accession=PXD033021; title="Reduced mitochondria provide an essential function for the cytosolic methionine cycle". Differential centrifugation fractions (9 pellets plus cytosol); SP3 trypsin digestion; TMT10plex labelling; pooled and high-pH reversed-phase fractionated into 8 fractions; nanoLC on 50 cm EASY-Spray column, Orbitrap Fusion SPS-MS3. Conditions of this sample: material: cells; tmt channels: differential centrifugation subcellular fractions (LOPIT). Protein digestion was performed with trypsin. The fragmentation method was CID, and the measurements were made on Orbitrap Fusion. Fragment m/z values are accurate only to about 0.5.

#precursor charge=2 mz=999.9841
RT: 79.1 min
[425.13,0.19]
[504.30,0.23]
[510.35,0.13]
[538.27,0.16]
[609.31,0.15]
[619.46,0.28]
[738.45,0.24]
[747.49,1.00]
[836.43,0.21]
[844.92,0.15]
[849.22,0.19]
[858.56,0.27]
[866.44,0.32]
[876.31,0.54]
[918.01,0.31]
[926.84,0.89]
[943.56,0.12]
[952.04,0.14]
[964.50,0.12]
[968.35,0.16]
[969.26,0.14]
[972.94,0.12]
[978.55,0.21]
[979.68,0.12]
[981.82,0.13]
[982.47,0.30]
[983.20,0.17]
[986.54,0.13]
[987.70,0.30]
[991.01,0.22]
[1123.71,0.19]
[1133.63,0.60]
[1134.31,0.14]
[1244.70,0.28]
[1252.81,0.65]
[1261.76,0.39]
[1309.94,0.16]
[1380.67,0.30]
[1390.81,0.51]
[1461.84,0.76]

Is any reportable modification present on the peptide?
Yes - a TMT 6/10/11-plex tag on K14.

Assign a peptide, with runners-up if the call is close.
YFNIAEQEQEGADK[TMT6plex]Q (confidence 99%)

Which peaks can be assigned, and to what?
504.30 = y2; 619.46 = y3; 747.49 = y5; 876.31 = y6; 1133.63 = y8; 1261.76 = y9; 1390.81 = y10; 1461.84 = y11; 844.92 = y13^2; 425.13 = b3; 538.27 = b4; 609.31 = b5; 738.45 = b6; 866.44 = b7; 1123.71 = b9; 1252.81 = b10; 1380.67 = b12; 858.56 = y6-18; 986.54 = y7-18; 1244.70 = y9-17; 978.55 = b8-17; 510.35 = a4; 991.01 = precursor-18^2; 979.68 = b8-17 isotope

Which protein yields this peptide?
Large ribosomal subunit protein eL22 (PAPYR_1076, A0ABQ8UVK2), residues 107 to 121.

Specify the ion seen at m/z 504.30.
The signal at m/z 504.30 corresponds to y2, namely the last 2 residues (KQ), charge 1+.